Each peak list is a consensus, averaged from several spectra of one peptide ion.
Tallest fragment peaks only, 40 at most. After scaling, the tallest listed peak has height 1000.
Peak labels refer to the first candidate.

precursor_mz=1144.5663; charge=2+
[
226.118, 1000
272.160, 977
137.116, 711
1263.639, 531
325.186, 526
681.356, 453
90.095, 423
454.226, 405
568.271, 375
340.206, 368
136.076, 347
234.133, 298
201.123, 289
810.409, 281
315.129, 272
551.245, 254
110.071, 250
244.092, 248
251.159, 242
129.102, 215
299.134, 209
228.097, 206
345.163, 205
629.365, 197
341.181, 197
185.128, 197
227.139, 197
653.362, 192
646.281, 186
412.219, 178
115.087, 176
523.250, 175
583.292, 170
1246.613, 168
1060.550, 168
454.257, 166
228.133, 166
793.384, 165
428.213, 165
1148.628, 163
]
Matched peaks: {"b3": 272.160, "b5-18": 454.257}
Peptide matches:
- TGLLSSSAASGVPQVENLENK[Deamidated]GQ[Deamidated], 0.20
- TGLLSSSAASGVPQVENLEN[Deamidated]K[Deamidated]GQ, 0.15
- TGLLSSSAASGVPQVEN[Deamidated]LENK[Deamidated]GQ, 0.10
- TGLLSSSAASGVPQ[Deamidated]VENLENK[Deamidated]GQ, 0.10
- other, 0.45
The fragments leave the site open.

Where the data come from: The sample comes from Escherichia coli. Fragment ions were generated by HCD.